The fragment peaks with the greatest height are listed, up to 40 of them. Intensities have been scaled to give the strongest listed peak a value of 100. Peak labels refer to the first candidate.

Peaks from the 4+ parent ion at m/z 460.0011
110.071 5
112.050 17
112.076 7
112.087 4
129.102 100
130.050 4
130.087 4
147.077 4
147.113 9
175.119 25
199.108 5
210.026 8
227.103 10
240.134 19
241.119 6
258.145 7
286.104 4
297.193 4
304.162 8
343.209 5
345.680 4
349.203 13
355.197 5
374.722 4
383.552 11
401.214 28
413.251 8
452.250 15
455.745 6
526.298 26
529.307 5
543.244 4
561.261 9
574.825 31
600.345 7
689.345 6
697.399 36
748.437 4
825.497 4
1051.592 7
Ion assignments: 175.119 y1 +R; 304.162 y2 +E; 401.214 y3 +P; 529.307 y4 +K; 600.345 y5 +A; 697.399 y6 +P; 349.203 y6++; 825.497 y7 +K; 413.251 y7++; 1051.592 y9 +PE; 526.298 y9++; 574.825 y10++ +P; 383.552 y10+++; 258.145 b2 +KE; 689.345 b6; 240.134 b2-H2O; 241.119 b2-NH3; 543.244 b5-H2O; 455.745 precursor-NH3++++; 199.108 PE-CO internal; 227.103 PE internal; 297.193 KPA internal; 355.197 EKP internal; 452.250 EKPP internal; 112.087 imm R-NH3
Top candidate: KESSEKPPEKPAKPER (very strong)
Modified residues: none; Formula: C79H133N23O27; Precursor mass error: +0.6 ppm; Intensity explained: 61%; Cleavages seen: 10 of 15; Protein's organism: Homo sapiens; Neutral mass: 1835.975 Da; Order not shown by the fragments: K1-E2, S3-K6, P8-E9

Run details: The sample originates from Homo sapiens. Experimental condition: clinical group: histologically normal; time: adult; material: frontal cortex; extract: basic reversed-phase peptide fractionation; method: basic reversed-phase fractionation, LTQ Orbitrap Elite; fraction: 01. Fragmentation technique: HCD.